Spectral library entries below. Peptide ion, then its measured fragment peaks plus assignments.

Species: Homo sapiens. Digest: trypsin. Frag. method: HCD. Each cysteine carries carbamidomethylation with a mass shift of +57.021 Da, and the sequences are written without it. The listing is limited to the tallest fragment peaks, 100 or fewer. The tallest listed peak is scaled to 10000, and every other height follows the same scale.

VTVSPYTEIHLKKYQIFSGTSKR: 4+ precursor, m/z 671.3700
766.415,10000 [y19+++ iso1]
766.085,4939 [y19+++]
173.128,4607 [a2+]
795.095,3772 [y20+++]
782.415,3672 [y7+]
635.344,3459 [y6+]
201.122,3281 [b2+]
128.107,2830
1149.126,2437
284.007,2391
183.112,2355 [b2-H2O+]
313.023,2167
1018.558,2119 [y17++]
175.118,1974 [y1+]
548.312,1921 [y5+]
847.483,1837 [y14++ iso1]
846.980,1617 [y14++]
679.377,1611 [y17+++]
733.734,1609 [y18+++]
361.026,1589
508.800,1451
1019.092,1220
282.179,1005 [b3-H2O+]
129.102,925
657.862,831 [y11++]
1148.625,775 [y19++]
760.425,768
828.447,760
1186.630,757 [y10+]
136.075,732 [immonium Y]
721.904,719 [y12++]
233.128,705
110.074,690
1192.131,682 [y20++]
507.968,676
187.106,627 [int VS]
1100.079,626 [y18++]
895.508,620 [y8+]
679.702,608
938.525,605
471.982,593
288.153,591 [int TVS]
1602.662,586
251.150,572 [int IH]
563.281,557
1091.129,530
668.092,523
272.121,518
370.999,515
760.074,495
335.140,473
393.368,473
758.426,464
312.989,456
355.070,451
229.118,440
315.037,436
273.027,432
362.024,425
214.156,413 [int QI-CO]
120.081,397 [immonium F]
242.150,358 [int QI]
240.619,329
247.104,329
140.161,286
173.093,277
150.631,266
110.081,231
Confidence in the match: 0.99

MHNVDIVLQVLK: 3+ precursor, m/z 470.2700
600.408,10000 [y5+]
710.326,4709 [b6+]
597.248,3579 [b5+]
699.479,2477 [y6+]
487.324,2169 [y4+]
269.108,1310 [b2+]
147.113,1302 [y1+]
740.399,1216
185.166,925
827.436,766
260.196,756 [y2+]
359.268,726 [y3+]
120.081,719
341.219,696 [int VLQ]
182.081,645
342.999,626
414.213,569
136.076,552
383.155,543 [b3+]
504.128,540
242.151,506 [int LQ]
201.124,505
225.582,446
220.790,438
172.801,406
171.671,382
130.086,323 [y1-NH3+]
Confidence in the match: 0.99

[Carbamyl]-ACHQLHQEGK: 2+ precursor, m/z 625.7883
310.176,10000
316.150,5469 [y3-NH3+]
129.102,5081 [y1-H2O+]
110.072,4723 [immonium H]
147.113,4097 [y1+]
204.134,2894 [y2+]
425.203,2828
451.220,2501
512.236,2457
827.436,2360
298.140,2302
598.292,2047 [y5+]
488.752,1906 [y8++]
604.284,1761
130.086,1701 [y1-NH3+]
133.043,1688 [immonium C(cam)]
711.376,1611 [y6+]
540.198,1501 [b4+]
607.308,1475
266.125,1388 [int HQ]
444.211,1379 [y4-NH3+]
461.237,1306 [y4+]
568.768,1291 [y9++]
136.076,1289
315.167,1289 [y3-H2O+]
333.176,1238 [y3+]
976.498,1229 [y8+]
617.275,1197 [parent-NH3++]
839.439,1163 [y7+]
653.283,1124 [b5+]
251.102,1047
394.218,998
167.093,989
292.167,965
822.414,907 [y7-NH3+]
593.288,849
201.123,827
460.239,752
443.224,733 [y4-H2O+]
379.209,703 [int HQL]
479.215,700
412.139,682 [b3+]
523.172,642 [b4-NH3+]
221.705,641
790.336,641 [b6+]
580.287,627 [y5-H2O+]
175.119,613
747.332,585
560.258,550 [y9-NH3++]
654.296,530
186.124,519 [y2-H2O+]
595.773,519
366.130,507
395.673,499 [b6++]
101.071,497 [immonium Q]
384.145,492 [a3+]
610.276,488
494.223,484
298.099,464 [int CH]
221.731,446
429.164,307
252.109,301
275.080,297 [b2+]
586.767,285
369.134,282
471.230,278
367.120,275
232.075,275
438.202,270
821.428,263 [y7-H2O+]
459.704,256 [b7++]
224.113,253
422.214,250
762.343,237 [a6+]
497.229,232
395.114,232
609.278,230
1004.431,229
608.302,228
497.197,222
918.408,220 [b7+]
395.170,216 [int HQE]
804.376,215
258.110,214 [int QE]
183.114,210
1047.435,206 [b8+]
559.761,205 [y9-H2O++]
698.335,205
386.161,203
644.327,202
773.349,199
363.186,197
115.051,195 [b1+]
502.724,195
575.291,195
636.267,194
433.211,194
426.149,193
251.149,186 [int LH]
508.252,185 [int LHQE]
Confidence in the match: 0.99

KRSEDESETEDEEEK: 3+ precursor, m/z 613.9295
879.358,10000 [y7+]
102.055,7627 [immonium E]
616.305,7246 [b5+]
778.310,6670 [y6+]
649.268,6533 [y5+]
697.400,6006
745.348,5684 [b6+]
276.155,4136 [y2+]
129.102,4045 [y1-H2O+]
961.422,3989 [b8+]
229.093,3809
814.370,3689 [b7-H2O+]
217.082,3538 [int SE]
258.145,3530 [y2-H2O+]
798.448,3496
340.198,3403
534.241,3384 [y4+]
245.077,3005 [int ED]
1008.401,2871 [y8+]
832.381,2817 [b7+]
147.113,2749 [y1+]
259.092,2512 [int EE]
387.187,2484 [y3-H2O+]
599.277,2357 [b5-NH3+]
760.300,2302 [y6-H2O+]
308.656,2231 [b5++]
189.087,2175 [int SE-CO]
312.130,2146
501.278,2096 [b4+]
300.143,1941 [b5-NH3++]
231.098,1907 [int ET]
416.694,1881 [b7++]
358.209,1877
210.324,1873
516.230,1838 [y4-H2O+]
990.391,1812 [y8-H2O+]
240.134,1747
130.086,1693 [y1-NH3+]
441.246,1624
861.348,1621 [y7-H2O+]
199.071,1620 [int SE-H2O]
405.198,1608 [y3+]
374.120,1549 [int EDE]
897.517,1539
241.082,1470 [int EE-H2O]
717.353,1434 [a6+]
346.125,1416 [int ESE]
472.209,1415 [b8-H2O++]
330.141,1390
314.146,1329
411.199,1305
213.087,1302 [int ET-H2O]
1095.432,1272 [y9+]
402.696,1237
359.180,1228
727.337,1208 [b6-H2O+]
998.565,1201
481.215,1199 [b8++]
598.295,1196 [b5-H2O+]
185.092,1127
203.103,1101 [y3++]
407.688,1051 [b7-H2O++]
457.157,1046
804.385,977 [a7+]
171.076,953
933.427,911 [a8+]
306.368,768
503.163,579 [int EDEE]
133.128,568
356.109,561 [int EDE-H2O]
349.203,557
140.071,555
608.259,554 [parent-NH3+++]
181.061,546
1077.424,545 [y9-H2O+]
728.321,530 [b6-NH3+]
296.135,513
184.072,504
438.189,504
212.067,499
467.218,497
485.151,492
268.177,492 [b2-NH3+]
130.050,479
350.667,479
846.397,467
341.661,463
110.072,462
285.654,459
300.119,459
570.300,456
195.077,455
703.337,454
328.114,451 [int ESE-H2O]
780.436,450
239.114,447
148.060,439
216.098,433
398.683,433
126.055,429
Confidence in the match: 0.99